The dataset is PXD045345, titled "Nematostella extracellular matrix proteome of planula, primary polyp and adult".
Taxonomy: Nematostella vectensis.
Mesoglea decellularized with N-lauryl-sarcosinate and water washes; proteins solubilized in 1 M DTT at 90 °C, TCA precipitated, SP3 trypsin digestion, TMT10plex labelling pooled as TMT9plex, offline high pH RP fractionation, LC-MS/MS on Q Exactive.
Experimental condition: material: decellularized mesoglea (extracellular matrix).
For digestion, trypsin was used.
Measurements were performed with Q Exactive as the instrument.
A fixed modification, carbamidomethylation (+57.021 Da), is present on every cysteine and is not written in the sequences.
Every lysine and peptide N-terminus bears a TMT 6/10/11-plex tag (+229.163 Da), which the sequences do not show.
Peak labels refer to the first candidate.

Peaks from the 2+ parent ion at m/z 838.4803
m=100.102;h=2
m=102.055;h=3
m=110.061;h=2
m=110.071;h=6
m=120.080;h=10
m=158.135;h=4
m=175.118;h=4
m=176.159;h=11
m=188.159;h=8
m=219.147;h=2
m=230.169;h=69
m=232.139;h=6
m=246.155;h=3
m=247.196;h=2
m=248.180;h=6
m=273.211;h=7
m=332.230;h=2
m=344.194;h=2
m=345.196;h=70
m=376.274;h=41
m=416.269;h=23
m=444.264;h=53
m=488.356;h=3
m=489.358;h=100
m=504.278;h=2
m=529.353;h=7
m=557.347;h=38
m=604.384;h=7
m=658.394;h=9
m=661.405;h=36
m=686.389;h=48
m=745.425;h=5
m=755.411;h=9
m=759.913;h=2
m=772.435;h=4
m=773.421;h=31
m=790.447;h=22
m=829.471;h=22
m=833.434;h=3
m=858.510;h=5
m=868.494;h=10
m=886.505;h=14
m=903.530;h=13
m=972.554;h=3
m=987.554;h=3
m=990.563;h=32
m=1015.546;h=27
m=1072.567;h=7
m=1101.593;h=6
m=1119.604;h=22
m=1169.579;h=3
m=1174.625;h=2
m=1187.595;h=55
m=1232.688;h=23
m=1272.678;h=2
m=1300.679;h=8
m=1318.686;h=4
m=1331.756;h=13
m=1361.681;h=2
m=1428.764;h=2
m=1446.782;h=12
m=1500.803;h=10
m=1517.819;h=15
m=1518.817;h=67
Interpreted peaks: 376.274 (y1), 489.358 (y2), 604.384 (y3), 661.405 (y4), 790.447 (y5), 903.530 (y6), 990.563 (y7), 1119.604 (y8), 1232.688 (y9), 1331.756 (y10), 345.196 (b1), 444.264 (b2), 557.347 (b3), 686.389 (b4), 773.421 (b5), 886.505 (b6), 1015.546 (b7), 1072.567 (b8), 1187.595 (b9), 1300.679 (b10), 772.435 (y5-H2O), 972.554 (y7-H2O), 1101.593 (y8-H2O), 755.411 (b5-H2O), 868.494 (b6-H2O), 1169.579 (b9-H2O), 416.269 (a2), 529.353 (a3), 658.394 (a4), 745.425 (a5), 858.510 (a6), 987.554 (a7), 1272.678 (a10), 829.471 (precursor-H2O++), 102.055 (Imm-E), 230.169 (whole tag)
Proposed sequence: DVLESLEGDLK 0.99
Matched intensity: 81%
Order not fixed by the main ion series: none